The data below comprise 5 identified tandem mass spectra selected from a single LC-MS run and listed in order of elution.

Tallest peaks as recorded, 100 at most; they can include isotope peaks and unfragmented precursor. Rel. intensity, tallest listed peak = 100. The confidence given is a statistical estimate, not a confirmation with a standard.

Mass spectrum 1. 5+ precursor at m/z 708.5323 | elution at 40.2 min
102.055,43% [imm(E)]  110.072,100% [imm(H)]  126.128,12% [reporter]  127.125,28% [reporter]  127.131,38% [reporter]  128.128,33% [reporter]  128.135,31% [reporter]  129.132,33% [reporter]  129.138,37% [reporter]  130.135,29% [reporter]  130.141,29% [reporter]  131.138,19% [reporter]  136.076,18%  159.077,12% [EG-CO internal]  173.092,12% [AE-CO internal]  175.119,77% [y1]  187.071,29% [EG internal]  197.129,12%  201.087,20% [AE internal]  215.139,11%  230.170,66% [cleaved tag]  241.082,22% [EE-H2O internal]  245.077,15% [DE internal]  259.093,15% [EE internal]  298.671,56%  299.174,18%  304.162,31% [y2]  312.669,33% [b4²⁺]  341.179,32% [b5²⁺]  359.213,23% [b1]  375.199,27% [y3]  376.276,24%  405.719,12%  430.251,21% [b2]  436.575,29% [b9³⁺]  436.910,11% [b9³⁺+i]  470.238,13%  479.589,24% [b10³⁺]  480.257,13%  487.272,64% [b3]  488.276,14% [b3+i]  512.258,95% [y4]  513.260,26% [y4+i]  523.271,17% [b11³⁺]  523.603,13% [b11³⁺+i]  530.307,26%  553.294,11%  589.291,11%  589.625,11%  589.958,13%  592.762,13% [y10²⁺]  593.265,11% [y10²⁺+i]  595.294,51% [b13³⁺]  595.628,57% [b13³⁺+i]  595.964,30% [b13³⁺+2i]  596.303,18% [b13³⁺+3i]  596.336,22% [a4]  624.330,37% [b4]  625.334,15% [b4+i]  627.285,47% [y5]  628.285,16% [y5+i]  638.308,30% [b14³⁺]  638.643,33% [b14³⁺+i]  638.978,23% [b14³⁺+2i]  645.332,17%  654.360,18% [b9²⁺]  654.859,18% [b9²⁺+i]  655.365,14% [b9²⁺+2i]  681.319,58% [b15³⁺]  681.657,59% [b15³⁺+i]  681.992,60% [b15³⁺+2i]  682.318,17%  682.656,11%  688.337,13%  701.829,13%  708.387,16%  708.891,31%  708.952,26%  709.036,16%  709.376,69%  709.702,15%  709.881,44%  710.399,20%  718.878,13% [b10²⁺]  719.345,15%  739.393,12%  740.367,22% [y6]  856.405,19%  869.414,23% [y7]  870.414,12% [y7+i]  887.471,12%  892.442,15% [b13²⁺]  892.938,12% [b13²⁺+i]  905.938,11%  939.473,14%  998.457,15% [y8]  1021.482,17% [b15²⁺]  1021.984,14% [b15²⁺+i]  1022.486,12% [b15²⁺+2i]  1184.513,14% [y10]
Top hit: (+229.16)-EAGHGPGK(+229.16)DEMTDEELAEGEEEIDHAER, high
Mods: a TMT 6/10/11-plex tag on the N-terminus and a TMT 6/10/11-plex tag on K8
Precursor mass error: +1.2 ppm
Matched intensity: 75%
Cleavages seen: 20 of 27
Organism: Mus musculus

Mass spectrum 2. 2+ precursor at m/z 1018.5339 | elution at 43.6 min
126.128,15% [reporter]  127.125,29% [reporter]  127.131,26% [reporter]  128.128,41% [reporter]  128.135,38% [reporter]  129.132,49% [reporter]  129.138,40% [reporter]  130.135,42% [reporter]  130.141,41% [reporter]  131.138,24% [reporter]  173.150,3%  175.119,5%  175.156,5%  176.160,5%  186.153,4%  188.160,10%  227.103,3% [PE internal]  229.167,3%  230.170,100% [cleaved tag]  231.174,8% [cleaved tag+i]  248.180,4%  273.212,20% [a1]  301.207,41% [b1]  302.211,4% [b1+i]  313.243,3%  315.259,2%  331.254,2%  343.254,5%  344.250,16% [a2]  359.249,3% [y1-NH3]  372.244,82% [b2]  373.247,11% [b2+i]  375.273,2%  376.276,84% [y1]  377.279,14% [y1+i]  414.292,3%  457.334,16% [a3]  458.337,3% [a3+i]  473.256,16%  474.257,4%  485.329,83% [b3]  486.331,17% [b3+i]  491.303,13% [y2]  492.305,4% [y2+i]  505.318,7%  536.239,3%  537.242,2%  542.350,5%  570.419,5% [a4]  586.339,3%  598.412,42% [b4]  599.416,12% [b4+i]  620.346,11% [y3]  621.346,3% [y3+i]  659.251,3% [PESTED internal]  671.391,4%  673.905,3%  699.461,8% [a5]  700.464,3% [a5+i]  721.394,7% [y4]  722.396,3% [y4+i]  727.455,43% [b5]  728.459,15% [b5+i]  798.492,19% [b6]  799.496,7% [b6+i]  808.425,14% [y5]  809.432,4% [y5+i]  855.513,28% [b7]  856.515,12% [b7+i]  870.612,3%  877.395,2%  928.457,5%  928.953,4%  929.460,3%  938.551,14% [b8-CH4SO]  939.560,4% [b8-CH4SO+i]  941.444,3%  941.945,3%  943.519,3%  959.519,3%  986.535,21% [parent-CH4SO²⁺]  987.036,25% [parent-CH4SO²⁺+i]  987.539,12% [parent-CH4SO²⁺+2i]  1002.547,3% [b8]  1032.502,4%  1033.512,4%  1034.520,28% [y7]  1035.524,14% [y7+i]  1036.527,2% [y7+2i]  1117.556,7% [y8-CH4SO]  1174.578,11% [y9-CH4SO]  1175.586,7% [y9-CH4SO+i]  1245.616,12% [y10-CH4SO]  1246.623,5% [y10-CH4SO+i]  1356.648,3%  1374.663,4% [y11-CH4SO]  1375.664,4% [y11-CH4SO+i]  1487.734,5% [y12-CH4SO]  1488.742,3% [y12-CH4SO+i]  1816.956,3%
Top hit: (+229.16)-AALLEAGM(+15.99)PESTEDK(+229.16), high
Mods: a TMT 6/10/11-plex tag on the N-terminus, oxidation on M8 and a TMT 6/10/11-plex tag on K15
Precursor mass error: -0.8 ppm
Matched intensity: 90%
Cleavages seen: 13 of 14
Organism: Mus musculus

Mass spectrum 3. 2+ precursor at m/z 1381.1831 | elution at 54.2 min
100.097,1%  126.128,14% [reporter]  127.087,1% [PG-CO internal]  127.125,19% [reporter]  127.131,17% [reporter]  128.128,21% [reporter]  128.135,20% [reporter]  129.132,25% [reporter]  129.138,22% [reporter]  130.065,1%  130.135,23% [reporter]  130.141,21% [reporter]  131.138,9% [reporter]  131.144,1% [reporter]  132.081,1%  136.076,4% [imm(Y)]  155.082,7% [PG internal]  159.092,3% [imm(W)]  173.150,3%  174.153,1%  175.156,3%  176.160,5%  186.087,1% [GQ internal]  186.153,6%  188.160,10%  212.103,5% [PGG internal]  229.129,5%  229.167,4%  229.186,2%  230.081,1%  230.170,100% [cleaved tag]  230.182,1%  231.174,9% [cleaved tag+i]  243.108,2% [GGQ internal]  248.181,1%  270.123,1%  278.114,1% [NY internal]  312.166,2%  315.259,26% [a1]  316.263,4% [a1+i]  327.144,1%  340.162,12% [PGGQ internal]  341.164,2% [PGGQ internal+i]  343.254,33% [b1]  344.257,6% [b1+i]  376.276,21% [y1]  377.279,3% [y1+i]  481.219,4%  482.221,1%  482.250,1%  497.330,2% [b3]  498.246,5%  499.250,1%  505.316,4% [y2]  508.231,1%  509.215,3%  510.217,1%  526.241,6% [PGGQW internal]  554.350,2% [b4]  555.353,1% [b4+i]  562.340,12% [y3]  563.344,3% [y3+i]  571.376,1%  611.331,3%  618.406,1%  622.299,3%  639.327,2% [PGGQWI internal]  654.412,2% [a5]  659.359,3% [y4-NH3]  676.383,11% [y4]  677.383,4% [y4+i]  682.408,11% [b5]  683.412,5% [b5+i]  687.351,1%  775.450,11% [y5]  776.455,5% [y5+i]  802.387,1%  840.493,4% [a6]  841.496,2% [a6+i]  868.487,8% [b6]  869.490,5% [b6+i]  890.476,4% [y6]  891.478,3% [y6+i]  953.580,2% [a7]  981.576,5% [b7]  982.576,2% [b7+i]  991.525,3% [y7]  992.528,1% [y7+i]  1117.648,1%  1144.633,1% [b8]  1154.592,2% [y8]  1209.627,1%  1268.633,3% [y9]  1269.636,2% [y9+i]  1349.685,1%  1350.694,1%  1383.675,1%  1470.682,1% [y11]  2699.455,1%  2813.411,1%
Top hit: (+229.16)-LPGGQWIYM(+15.99)SDNYTDVNGEK(+229.16), high
Mods: a TMT 6/10/11-plex tag on the N-terminus, oxidation on M9 and a TMT 6/10/11-plex tag on K20
Precursor mass error: +1.7 ppm
Matched intensity: 87%
Cleavages seen: 17 of 19
Organism: Mus musculus

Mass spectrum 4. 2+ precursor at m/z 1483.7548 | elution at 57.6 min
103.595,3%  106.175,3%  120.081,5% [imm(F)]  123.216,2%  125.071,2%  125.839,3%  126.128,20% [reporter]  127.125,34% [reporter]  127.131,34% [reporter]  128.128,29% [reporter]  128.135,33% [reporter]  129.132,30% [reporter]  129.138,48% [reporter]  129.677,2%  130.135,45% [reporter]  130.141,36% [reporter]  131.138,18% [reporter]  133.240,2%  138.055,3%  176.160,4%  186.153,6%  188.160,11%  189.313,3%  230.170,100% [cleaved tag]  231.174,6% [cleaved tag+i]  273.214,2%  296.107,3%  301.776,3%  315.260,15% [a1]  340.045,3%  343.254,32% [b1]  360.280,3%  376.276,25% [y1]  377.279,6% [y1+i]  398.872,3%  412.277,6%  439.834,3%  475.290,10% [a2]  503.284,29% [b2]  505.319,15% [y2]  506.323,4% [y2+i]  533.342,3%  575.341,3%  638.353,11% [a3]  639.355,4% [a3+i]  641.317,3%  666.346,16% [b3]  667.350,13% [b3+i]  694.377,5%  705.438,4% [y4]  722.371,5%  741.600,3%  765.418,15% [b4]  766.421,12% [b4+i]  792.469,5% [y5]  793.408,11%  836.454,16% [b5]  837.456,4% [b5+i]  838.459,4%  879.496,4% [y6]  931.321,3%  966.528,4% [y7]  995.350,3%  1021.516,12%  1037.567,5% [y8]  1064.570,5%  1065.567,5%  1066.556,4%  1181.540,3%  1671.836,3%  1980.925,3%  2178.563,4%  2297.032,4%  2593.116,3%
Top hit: (+229.16)-LC(+57.02)YVALGFEQEM(+15.99)ATAASSSSLEK(+229.16), high
Mods: a TMT 6/10/11-plex tag on the N-terminus, carbamidomethylation on C2, oxidation on M12 and a TMT 6/10/11-plex tag on K23
Precursor mass error: +4.4 ppm
Matched intensity: 81%
Cleavages seen: 12 of 22
Organism: Mus musculus

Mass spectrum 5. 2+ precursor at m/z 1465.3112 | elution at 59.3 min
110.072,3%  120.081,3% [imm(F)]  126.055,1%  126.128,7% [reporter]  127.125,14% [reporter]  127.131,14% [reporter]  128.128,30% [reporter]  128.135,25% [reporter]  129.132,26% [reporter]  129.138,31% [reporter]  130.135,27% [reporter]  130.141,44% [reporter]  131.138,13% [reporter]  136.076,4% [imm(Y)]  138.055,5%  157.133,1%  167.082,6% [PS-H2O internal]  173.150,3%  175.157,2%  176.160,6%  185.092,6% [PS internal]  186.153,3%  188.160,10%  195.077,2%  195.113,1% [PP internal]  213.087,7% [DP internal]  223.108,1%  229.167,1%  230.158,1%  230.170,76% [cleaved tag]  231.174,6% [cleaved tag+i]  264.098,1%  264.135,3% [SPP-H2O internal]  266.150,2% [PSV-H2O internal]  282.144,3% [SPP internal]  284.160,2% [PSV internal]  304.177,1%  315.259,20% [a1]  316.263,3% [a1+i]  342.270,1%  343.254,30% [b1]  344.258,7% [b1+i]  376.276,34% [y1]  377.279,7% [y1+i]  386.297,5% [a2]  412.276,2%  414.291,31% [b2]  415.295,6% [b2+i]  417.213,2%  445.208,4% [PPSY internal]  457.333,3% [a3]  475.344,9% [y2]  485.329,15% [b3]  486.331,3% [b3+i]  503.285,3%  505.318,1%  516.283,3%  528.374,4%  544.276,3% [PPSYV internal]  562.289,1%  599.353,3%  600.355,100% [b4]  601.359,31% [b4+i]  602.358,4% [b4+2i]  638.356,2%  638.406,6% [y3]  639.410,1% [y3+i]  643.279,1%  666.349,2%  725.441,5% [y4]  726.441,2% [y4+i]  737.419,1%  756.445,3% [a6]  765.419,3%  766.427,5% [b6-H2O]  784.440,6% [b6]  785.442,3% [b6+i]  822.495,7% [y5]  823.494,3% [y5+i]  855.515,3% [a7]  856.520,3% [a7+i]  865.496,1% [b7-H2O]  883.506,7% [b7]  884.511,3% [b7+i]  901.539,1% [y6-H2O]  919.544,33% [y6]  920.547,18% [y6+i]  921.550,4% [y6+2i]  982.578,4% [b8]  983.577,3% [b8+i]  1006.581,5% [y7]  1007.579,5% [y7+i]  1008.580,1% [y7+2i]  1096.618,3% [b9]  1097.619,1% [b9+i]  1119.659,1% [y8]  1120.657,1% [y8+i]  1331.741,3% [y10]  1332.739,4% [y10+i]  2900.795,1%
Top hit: (+229.16)-LAADPSVVNLGQGFPDISPPSYVK(+229.16), high
Mods: a TMT 6/10/11-plex tag on the N-terminus and a TMT 6/10/11-plex tag on K24
Precursor mass error: +2.6 ppm
Matched intensity: 92%
Cleavages seen: 17 of 23
Organism: Mus musculus

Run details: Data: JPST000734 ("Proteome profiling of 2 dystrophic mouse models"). Species: Mus musculus. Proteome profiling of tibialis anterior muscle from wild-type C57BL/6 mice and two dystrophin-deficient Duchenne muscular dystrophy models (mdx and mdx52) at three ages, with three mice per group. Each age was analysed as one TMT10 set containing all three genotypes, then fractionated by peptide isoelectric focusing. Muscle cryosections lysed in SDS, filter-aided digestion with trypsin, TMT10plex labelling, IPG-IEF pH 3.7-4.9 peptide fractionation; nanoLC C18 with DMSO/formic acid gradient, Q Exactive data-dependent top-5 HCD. Experimental condition: strain: C57BL/6 background; material: tibialis anterior muscle; health: mixed: healthy and Duchenne muscular dystrophy models; time: 16 weeks of age; multiplexed genotypes: wild type, mdx, mdx52 (3 mice each); fraction: IEF fraction 22. Protease: trypsin. Recorded with HCD fragmentation (instrument: Q Exactive).